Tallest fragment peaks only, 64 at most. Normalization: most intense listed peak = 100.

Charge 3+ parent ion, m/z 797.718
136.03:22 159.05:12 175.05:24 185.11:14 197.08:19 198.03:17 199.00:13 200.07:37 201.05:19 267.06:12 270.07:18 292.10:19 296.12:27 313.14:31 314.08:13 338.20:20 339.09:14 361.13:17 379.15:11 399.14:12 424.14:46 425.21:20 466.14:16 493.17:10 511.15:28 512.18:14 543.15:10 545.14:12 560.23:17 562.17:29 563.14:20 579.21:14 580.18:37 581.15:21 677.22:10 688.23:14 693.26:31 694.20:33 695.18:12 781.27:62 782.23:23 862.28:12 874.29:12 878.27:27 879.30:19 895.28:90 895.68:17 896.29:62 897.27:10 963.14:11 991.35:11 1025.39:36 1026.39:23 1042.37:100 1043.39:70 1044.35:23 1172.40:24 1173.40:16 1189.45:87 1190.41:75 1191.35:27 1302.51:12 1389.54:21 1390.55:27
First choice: [-17.0265]-QIAQSSLYQSLFFNSNNQYR (firm)
Mods: cyclisation to pyroglutamate on the N-terminus; Bonds covered: 15 of 19; From protein: Phycobilisome linker polypeptide (Tery_0999, Q117E7); Residues: 88-107; Neutral mass: 2390.132 Da; Residues the ladder does not order: Q1-A3, S6-Y8
Labelled peaks: 175.05 y1 | 338.20 y2 | 466.14 y3 | 580.18 y4 | 694.20 y5 | 781.27 y6 | 895.28 y7 | 1042.37 y8 | 1189.45 y9 | 1302.51 y10 | 1389.54 y11 | 296.12 b3 | 424.14 b4 | 511.15 b5 | 874.29 b8 | 545.14 b10^2+ | 562.17 y4-H2O | 677.22 y5-NH3 | 878.27 y7-NH3 | 1025.39 y8-NH3 | 1172.40 y9-NH3 | 493.17 b5-H2O | 693.26 b7-H2O | 197.08 a2 | 136.03 imm. Y | 782.23 y6 M+1 | 879.30 y7-NH3 M+1 | 1026.39 y8-NH3 M+1 | 1043.39 y8 M+1 | 1173.40 y9-NH3 M+1 | 1190.41 y9 M+1

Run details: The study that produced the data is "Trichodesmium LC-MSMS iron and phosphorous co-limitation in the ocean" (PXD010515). The specimen is from Trichodesmium erythraeum IMS101. Proteins were digested with trypsin. Instrument | Orbitrap Fusion. Fragment masses are of low resolution, good to about 0.5 m/z.